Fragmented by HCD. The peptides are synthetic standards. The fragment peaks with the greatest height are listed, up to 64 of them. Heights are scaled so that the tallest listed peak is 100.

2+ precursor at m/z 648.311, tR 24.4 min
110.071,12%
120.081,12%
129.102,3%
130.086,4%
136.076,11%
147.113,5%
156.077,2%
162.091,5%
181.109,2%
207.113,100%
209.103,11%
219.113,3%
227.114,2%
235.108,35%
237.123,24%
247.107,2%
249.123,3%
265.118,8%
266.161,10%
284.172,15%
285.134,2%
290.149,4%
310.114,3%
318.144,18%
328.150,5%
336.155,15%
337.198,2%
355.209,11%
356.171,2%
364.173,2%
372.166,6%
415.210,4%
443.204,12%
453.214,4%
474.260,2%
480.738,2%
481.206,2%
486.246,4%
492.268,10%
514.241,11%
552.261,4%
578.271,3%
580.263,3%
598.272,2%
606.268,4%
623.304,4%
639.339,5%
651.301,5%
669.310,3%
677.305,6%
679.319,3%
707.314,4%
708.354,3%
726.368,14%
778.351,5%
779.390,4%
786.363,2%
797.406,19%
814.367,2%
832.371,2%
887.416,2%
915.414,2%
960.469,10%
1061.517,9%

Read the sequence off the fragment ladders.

Charge 2+ and m/z 648.311 put the neutral mass of the precursor at 1294.607 Da.

We read the y series from the C-terminus, starting from water plus a proton (19.018):
y1 147.113: +128.095 = K
y2 284.172: +137.059 = H
y3 355.209: +71.037 = A
y4 492.268: +137.059 = H
y5 639.339: +147.071 = F
y6 726.368: +87.029 = S
y7 797.406: +71.038 = A
y8 960.469: +163.063 = Y
y9 1061.517: +101.048 = T
Last y ion to whole peptide (MH+): 234.10 = a gap that may be A + Y, or F + S, or H + P (this step gives no order)

Starting from a proton (1.007), the b series reads from the N-terminus:
b2 235.108: +234.101 = a gap that may be A + Y, or F + S, or H + P (this step gives no order)
b3 336.155: +101.047 = T

Together the steps give <234.101>TYASFHAHK, with each open stretch written as its mass.

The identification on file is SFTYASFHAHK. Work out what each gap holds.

234.101: SF, 234.100 by calculation
The whole peptide comes to 1294.609 Da, against 1294.607 measured.

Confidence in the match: high
What each peak is:
* 110.071 = imm(H)
* 120.081 = imm(F)
* 129.102 = y1-H2O+
* 130.086 = y1-NH3+
* 136.076 = imm(Y)
* 147.113 = y1+
* 181.109 = internal-HA-CO
* 207.113 = a2+
* 209.103 = internal-HA
* 235.108 = b2+
* 237.123 = internal-TY-CO
* 247.107 = internal-TY-H2O
* 249.123 = internal-FT
* 265.118 = internal-TY
* 266.161 = y2-H2O+
* 284.172 = y2+
* 285.134 = internal-FH
* 318.144 = b3-H2O+
* 336.155 = b3+
* 337.198 = y3-H2O+
* 355.209 = y3+
* 356.171 = internal-FHA
* 372.166 = internal-SFH
* 443.204 = internal-ASFH
* 474.260 = y4-H2O+
* 480.738 = y8++
* 481.206 = b4-H2O+
* 492.268 = y4+
* 639.339 = y5+
* 708.354 = y6-H2O+
* 726.368 = y6+
* 779.390 = y7-H2O+
* 797.406 = y7+
* 960.469 = y8+
* 1061.517 = y9+